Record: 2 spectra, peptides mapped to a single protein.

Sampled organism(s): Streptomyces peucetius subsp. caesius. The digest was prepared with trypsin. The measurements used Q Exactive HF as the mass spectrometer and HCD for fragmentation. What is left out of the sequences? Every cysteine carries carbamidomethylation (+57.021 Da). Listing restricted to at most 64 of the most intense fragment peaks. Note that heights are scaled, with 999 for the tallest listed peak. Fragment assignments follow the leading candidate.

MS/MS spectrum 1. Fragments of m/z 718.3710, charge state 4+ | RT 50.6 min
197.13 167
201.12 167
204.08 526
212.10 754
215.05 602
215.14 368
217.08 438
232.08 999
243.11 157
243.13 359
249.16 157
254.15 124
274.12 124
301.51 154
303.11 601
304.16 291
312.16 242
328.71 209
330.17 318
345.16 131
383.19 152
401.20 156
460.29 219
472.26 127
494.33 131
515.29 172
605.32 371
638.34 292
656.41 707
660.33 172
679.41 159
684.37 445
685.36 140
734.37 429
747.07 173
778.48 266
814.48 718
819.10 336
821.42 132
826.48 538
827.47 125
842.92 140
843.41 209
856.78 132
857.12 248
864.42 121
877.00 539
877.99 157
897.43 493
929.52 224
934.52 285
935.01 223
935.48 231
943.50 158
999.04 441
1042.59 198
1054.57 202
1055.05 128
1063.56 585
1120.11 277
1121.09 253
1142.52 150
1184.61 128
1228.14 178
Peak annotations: 460.29 = y4; 656.41 = y6 +PV; 328.71 = y6^2; 814.48 = y8 +GT; 929.52 = y9 +D; 1042.59 = y10 +L; 826.48 = y15^2; 877.00 = y16^2 +T; 934.52 = y17^2 +D; 999.04 = y18^2 +E; 1063.56 = y19^2 +E; 1120.11 = y20^2 +L; 747.07 = y20^3; 1184.61 = y21^2 +E; 1228.14 = y22^2 +S; 819.10 = y22^3; 856.78 = y23^3 +L; 232.08 = b2 +AC; 303.11 = b3 +A; 1054.57 = y19-18^2; 1055.05 = y19-17^2; 204.08 = a2; 197.13 = int PV; 201.12 = int LS; 215.14 = int EL-28; 217.08 = int SE; 243.13 = int EL; 312.16 = int LSE-18; 330.17 = int LSE; 345.16 = int CAL; 401.20 = int ALSE; 857.12 = y23^3 iso1
First choice: ACALSELEEDTPKRVELDGTPVSVVR [0.99]

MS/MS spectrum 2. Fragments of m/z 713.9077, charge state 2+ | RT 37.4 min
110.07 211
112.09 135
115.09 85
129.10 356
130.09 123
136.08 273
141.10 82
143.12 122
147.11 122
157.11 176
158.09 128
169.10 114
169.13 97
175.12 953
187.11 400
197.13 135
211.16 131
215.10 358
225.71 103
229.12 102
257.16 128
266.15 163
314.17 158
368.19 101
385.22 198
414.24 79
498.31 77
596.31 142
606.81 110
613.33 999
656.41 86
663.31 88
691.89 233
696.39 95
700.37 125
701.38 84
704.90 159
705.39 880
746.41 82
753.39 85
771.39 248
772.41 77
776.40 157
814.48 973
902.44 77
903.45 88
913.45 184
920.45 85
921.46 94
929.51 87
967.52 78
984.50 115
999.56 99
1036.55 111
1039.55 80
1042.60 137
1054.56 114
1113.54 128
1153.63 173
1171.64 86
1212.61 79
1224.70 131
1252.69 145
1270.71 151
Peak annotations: 175.12 = y1 +R; 656.41 = y6; 814.48 = y8 +GT; 929.51 = y9 +D; 1042.60 = y10 +L; 1171.64 = y11 +E; 1270.71 = y12 +V; 385.22 = b3 +RVE; 498.31 = b4 +L; 613.33 = b5 +D; 771.39 = b7 +GT; 967.52 = b9 +PV; 1054.56 = b10 +S; 1153.63 = b11 +V; 1252.69 = b12 +V; 157.11 = y1-18; 158.09 = y1-17; 257.16 = y2-17; 368.19 = b3-17; 596.31 = b5-17; 753.39 = b7-18; 1036.55 = b10-18; 1224.70 = a12; 704.90 = precursor-18^2; 705.39 = precursor-17^2; 169.10 = int VS-18; 169.13 = int PV-28; 187.11 = int VS; 197.13 = int PV; 229.12 = int VE; 112.09 = immonium R-17
First choice: RVELDGTPVSVVR [0.99]
Probably mixed in: DVVEAHLENCLK [z=2] - 147.11 = y1; 215.10 = b2; 314.17 = b3; 663.31 = y5; 776.40 = y6; 984.50 = y8; 1113.54 = y9; 1212.61 = y10

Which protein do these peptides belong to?
Non-heme iron oxygenase ferredoxin subunit (OGH68_08315, A0ABY6I418).

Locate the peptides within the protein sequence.
ACALSELEEDTPKRVELDGTPVSVVR (6-31), RVELDGTPVSVVR (19-31).

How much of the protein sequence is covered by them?
26 of its 105 residues (25%).